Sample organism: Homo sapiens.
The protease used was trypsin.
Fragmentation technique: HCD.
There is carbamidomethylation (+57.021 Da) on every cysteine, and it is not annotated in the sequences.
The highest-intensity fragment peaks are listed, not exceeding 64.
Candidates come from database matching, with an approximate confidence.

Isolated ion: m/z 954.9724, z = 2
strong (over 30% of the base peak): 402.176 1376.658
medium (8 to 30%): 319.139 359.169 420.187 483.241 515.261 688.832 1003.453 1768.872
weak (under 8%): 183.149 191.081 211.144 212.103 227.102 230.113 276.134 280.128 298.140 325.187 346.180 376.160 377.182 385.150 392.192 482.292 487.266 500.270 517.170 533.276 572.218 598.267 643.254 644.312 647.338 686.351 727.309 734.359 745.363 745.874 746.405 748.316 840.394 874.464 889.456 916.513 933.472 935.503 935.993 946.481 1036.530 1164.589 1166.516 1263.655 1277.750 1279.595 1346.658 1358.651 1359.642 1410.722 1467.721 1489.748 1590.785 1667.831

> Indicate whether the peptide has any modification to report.
Yes, the peptide is modified: carbamylation on the N-terminus.

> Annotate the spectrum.
346.18 → y3 +NGR
483.24 → y4 +H
598.27 → y5 +D
727.31 → y6 +E
840.39 → y7 +I
1003.45 → y8 +Y
1166.52 → y9 +Y
1279.60 → y10 +L
1376.66 → y11 +P
688.83 → y11^2
1489.75 → y12 +I
1590.79 → y13 +T
191.08 → b1 +(carb)-F
319.14 → b2 +Q
420.19 → b3 +T
533.28 → b4 +I
1358.65 → y11-H2O
1359.64 → y11-NH3
402.18 → b3-H2O
515.26 → b4-H2O
392.19 → a3
183.15 → int. IP-CO
211.14 → int. IP
212.10 → int. QT-H2O
230.11 → int. QT

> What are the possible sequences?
{"(carb)-FQTIPLYYIEDHNGR": "high, 90%"}